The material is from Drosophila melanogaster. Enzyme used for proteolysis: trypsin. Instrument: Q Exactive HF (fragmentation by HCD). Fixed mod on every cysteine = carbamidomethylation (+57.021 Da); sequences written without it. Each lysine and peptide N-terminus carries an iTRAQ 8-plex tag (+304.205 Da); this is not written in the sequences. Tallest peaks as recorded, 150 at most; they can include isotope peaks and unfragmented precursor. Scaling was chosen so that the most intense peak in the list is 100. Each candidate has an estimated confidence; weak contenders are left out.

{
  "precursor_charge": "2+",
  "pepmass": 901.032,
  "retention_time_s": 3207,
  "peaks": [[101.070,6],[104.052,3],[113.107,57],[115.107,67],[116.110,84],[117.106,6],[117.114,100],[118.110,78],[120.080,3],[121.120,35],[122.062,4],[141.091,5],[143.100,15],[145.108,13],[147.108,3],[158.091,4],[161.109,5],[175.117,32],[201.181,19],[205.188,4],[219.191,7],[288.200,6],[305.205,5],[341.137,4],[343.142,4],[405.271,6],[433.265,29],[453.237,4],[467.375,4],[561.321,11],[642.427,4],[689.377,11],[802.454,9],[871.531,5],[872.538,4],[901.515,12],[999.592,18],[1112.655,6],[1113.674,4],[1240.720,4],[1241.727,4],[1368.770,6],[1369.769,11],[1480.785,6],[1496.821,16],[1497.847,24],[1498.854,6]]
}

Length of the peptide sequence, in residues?
The peptide is 12 residues long.

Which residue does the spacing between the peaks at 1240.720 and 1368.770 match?
A difference of 128.050 is observed; it matches glutamine (Q), residue mass 128.059.

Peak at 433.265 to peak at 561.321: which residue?
The gap equals 128.056 and corresponds to glutamine (Q), which has a residue mass of 128.059.

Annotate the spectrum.
m/z 175.117: y1
m/z 288.200: y2
m/z 642.427: y5
m/z 871.531: y7
m/z 999.592: y8
m/z 1112.655: y9
m/z 1240.720: y10
m/z 1368.770: y11
m/z 433.265: b1
m/z 561.321: b2
m/z 689.377: b3
m/z 802.454: b4
m/z 158.091: y1-NH3
m/z 1496.821: b10-NH3
m/z 405.271: a1
m/z 101.070: imm. Q
m/z 113.107: reporter
m/z 115.107: reporter
m/z 116.110: reporter
m/z 117.106: reporter
m/z 117.114: reporter
m/z 118.110: reporter
m/z 121.120: reporter
m/z 872.538: y7 isotope
m/z 1241.727: y10 isotope

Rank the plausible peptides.
1. QQQIQTQLQILR (very high)

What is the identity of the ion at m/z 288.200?
m/z 288.200 = y2; the last 2 residues (LR), charge 1+.

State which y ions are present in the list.
y1, y2, y5, y7, y8, y9, y10 and y11.

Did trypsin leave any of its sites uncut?
No, none.

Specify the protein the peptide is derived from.
Accessory gland protein Acp36DE (Acp36DE, Q9V3R1), residues 255 to 266.